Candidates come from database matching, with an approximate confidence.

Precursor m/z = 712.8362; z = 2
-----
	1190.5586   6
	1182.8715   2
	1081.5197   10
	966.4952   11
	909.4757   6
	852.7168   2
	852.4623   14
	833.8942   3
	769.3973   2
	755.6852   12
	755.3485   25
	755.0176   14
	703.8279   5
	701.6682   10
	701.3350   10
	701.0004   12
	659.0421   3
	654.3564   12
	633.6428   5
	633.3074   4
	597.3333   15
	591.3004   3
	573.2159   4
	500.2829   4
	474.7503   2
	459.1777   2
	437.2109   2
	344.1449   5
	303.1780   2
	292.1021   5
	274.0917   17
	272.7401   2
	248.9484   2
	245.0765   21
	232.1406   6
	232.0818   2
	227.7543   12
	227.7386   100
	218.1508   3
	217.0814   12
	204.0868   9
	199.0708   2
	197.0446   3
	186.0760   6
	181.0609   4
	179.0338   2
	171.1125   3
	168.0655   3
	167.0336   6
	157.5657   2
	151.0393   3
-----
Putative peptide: DEVDGGPTGPPGGAAK (confidence 0.99)
Mods: none; Elemental formula: C59H93N17O24; Precursor error: -0.1 ppm; Matched intensity: 29%; Backbone bonds with an ion: 9 of 15; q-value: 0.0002; Measured neutral mass: 1423.658 Da; Residues the ladder does not order: D1-E2, P7-T8, P11-A14, A15-K16
Fragment ions: 218.1508 -> y2+, 500.2829 -> y6+, 597.3333 -> y7+, 654.3564 -> y8+, 852.4623 -> y10+, 909.4757 -> y11+, 966.4952 -> y12+, 1081.5197 -> y13+, 245.0765 -> b2+, 344.1449 -> b3+, 459.1777 -> b4+, 573.2159 -> b6+, 474.7503 -> y12-H2O++, 217.0814 -> a2+, 703.8279 -> prec-H2O++

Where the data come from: Digestion of the proteins employed trypsin. Method used for fragmentation: HCD.